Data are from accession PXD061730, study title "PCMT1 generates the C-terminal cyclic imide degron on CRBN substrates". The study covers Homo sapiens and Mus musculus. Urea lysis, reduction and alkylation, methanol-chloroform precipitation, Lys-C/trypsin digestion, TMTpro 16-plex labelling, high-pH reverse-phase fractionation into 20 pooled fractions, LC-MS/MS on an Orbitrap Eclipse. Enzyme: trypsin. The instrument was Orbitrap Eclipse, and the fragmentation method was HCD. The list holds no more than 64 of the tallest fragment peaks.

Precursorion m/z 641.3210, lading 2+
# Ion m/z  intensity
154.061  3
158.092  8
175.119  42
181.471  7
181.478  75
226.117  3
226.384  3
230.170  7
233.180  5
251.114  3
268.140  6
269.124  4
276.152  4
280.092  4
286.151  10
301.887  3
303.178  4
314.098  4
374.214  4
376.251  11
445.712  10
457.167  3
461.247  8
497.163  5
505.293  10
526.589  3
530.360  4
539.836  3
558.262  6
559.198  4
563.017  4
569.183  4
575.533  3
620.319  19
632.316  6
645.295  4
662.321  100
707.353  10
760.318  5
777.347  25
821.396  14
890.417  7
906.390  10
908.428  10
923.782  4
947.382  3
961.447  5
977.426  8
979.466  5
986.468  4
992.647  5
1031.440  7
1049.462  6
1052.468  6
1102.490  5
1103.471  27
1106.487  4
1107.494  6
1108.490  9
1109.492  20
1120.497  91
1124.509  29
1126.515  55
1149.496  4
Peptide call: [TMTpro]-AEDSNSAQR [secure]
Error: -0.5 ppm | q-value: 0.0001 | From protein: FYVE, RhoGEF and PH domain-containing protein 5 (Fgd5, Q80UZ0) | Position in protein: 1200-1208 | Stretches of unproven order: none
Ions assigned: 158.092 y1-NH3 | 175.119 y1 | 286.151 y2-NH3 | 303.178 y2 | 374.214 y3 | 376.251 b1 | 461.247 y4 | 505.293 b2 | 558.262 y5-NH3 | 620.319 b3 | 632.316 parent-H2O 2+ | 645.295 y6-NH3 | 662.321 y6 | 707.353 b4 | 760.318 y7-NH3 | 777.347 y7 | 821.396 b5 | 890.417 b6-H2O | 906.390 y8 | 908.428 b6 | 961.447 b7-H2O | 979.466 b7